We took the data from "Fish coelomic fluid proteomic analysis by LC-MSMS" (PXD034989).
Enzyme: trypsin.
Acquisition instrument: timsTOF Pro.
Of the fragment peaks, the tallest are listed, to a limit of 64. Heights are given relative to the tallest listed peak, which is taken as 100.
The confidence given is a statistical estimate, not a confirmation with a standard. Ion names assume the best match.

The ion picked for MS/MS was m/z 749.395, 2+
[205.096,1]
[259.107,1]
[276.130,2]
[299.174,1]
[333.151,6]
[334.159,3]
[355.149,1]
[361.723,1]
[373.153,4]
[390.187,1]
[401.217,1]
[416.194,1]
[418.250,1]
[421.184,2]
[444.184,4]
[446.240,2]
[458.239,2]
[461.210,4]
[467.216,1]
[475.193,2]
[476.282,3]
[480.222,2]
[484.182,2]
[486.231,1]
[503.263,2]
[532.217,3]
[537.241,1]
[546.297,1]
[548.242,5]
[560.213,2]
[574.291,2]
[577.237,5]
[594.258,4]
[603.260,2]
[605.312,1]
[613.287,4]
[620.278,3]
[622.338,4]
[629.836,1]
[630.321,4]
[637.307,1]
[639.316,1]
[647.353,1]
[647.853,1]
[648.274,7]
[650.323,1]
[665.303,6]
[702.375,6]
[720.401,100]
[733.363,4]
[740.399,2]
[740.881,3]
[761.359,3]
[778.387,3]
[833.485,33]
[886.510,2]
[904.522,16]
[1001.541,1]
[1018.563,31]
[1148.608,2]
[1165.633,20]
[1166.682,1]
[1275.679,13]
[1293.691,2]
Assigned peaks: 476.282 y4, 720.401 y6 +PF, 833.485 y7 +L, 904.522 y8 +A, 1018.563 y9 +N, 1165.633 y10 +F, 1293.691 y11 +Q, 647.353 y11^2, 205.096 b2 +GF, 333.151 b3 +Q, 480.222 b4 +F, 665.303 b6 +NA, 778.387 b7 +L, 886.510 y8-H2O, 1001.541 y9-NH3, 1148.608 y10-NH3, 1275.679 y11-H2O, 577.237 b5-NH3, 648.274 b6-NH3, 761.359 b7-NH3, 637.307 a6, 740.881 prec-NH3^2, 446.240 int FNAL, 461.210 int QFNA, 537.241 int FQFN, 647.853 y11^2 13C
Assignment: GFQFNALPFSTIR
Confidence in the match: 0.99
Formula: C71H104N18O18
Bond coverage: 7 of 12
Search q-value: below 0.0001
From protein: Galectin-3-binding protein A-like (LOC113047550, A0A6P6JXY7)
Observed mass: 1496.775 Da
Stretches of unproven order: G1-F2, P8-F9, S10-R13